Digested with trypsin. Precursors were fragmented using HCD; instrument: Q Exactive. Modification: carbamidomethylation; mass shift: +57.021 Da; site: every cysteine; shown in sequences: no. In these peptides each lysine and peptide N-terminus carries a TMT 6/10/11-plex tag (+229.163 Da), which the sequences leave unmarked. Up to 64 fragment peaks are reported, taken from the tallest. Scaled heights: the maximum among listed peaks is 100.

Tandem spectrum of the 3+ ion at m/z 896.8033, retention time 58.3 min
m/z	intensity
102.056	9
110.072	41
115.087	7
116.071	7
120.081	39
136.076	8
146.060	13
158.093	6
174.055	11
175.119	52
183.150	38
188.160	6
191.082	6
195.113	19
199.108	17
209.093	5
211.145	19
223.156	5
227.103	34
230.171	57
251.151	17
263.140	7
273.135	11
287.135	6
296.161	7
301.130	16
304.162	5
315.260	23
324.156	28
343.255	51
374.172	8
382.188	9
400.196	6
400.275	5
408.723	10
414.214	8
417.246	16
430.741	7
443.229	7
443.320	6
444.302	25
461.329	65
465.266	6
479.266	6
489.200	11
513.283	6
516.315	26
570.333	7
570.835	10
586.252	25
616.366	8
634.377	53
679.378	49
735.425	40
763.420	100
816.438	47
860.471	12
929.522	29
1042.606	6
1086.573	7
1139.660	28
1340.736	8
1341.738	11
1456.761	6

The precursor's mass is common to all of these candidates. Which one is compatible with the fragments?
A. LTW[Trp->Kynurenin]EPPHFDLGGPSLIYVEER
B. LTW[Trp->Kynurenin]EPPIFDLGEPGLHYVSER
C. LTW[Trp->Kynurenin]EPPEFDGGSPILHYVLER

Answer: C

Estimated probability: 0.90
Labelled peaks: y1 +R at 175.12, y2 +E at 304.16, y3 +L at 417.25, y4 +V at 516.32, y5 +Y at 679.38, y6 +H at 816.44, y6 2+ at 408.72, y7 +L at 929.52, y7 2+ at 465.27, y8 +I at 1042.61, y9 +P at 1139.66, y9 2+ at 570.33, y12 +GGS at 1340.74, b1 +L at 343.26, b2 +T at 444.30, b3 +W[Trp->Kynurenin] at 634.38, b4 +E at 763.42, b5 +P at 860.47, b7 +PE at 1086.57, y1-NH3 at 158.09, y2-NH3 at 287.14, b3-H2O at 616.37, a1 at 315.26, a4 at 735.43, PI-CO internal at 183.15, PP internal at 195.11, EP-CO internal at 199.11, EP-H2O internal at 209.09, PI internal at 211.15, LH-CO internal at 223.16, EP internal at 227.10, LH internal at 251.15, YV internal at 263.14, HY-CO internal at 273.14, HY internal at 301.13, EPP internal at 324.16, PEF internal at 374.17, HYV internal at 400.20, LHY internal at 414.21, PEFD internal at 489.20, LHYV internal at 513.28, PPEFD internal at 586.25, Imm-E at 102.06, Imm-H at 110.07, Imm-F at 120.08, Imm-Y at 136.08, intact tag at 230.17, y9 2+ M+1 at 570.84, y12 M+1 at 1341.74